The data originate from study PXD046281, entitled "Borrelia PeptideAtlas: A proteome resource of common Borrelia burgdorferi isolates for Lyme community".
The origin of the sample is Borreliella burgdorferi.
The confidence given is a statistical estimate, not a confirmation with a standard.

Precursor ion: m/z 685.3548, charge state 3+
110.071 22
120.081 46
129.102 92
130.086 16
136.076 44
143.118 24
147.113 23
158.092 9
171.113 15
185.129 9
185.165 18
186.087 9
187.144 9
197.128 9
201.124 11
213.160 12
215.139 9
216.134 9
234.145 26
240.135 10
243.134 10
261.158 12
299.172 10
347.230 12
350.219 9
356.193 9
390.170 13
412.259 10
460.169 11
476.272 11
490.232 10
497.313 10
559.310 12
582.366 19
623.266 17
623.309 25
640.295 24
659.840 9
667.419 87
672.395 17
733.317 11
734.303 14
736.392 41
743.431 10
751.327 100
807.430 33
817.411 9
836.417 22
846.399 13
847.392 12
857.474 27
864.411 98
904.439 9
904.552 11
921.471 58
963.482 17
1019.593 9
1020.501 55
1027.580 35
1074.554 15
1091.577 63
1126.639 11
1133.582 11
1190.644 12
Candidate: KYDTDQIVGLNALM[+15.9949]ELSK
Posterior probability: 0.99
Modified residues: oxidation on M14
Molecular formula: C89H148N22O31S
Theoretical neutral mass: 2053.0402 Da
Mass error: +1.2 ppm
Share of listed intensity explained: 80%
Backbone bonds with an ion: 13 of 17
Observed mass: 2053.043 Da
Labelled peaks:
| m/z | ion |
|---|---|
| 751.327 | b6 |
| 864.411 | b7 |
| 129.102 | y1-H2O |
| 1091.577 | y10 |
| 921.471 | y8 |
| 1020.501 | b9 |
| 136.076 | imm Y |
| 736.392 | y6 |
| 1027.580 | y10-CH4SO |
| 807.430 | y7 |
| 857.474 | y8-CH4SO |
| 234.145 | y2 |
| 623.309 | y5 |
| 143.118 | GL-CO internal |
| 147.113 | y1 |
| 836.417 | a7 |
| 185.165 | IV-CO internal |
| 623.266 | b5 |
| 672.395 | y6-CH4SO |
| 963.482 | b8 |
| 130.086 | y1-NH3 |
| 171.113 | GL internal |
| 1074.554 | y10-NH3 |
| 734.303 | b6-NH3 |
| 390.170 | b3-NH3 |
| 846.399 | b7-H2O |
| 559.310 | y5-CH4SO |
| 847.392 | b7-NH3 |
| 347.230 | y3 |
| 213.160 | IV internal |
| 1190.644 | y11 |
| 1133.582 | b10 |
| 476.272 | y4 |
| 201.124 | LS internal |
| 1126.639 | y11-CH4SO |
| 733.317 | b6-H2O |
| 460.169 | DTDQ internal |
| 243.134 | EL internal |
| 743.431 | y7-CH4SO |
| 412.259 | LNAL internal |
| 490.232 | b4-H2O |
| 299.172 | LNA internal |
| 158.092 | NA-CO internal |
| 216.134 | y2-H2O |
| 904.439 | y8-NH3 |
| 215.139 | EL-CO internal |
| 356.193 | GLNA internal |
| 659.840 | b12^2 |
| 186.087 | NA internal |
| 185.129 | AL internal |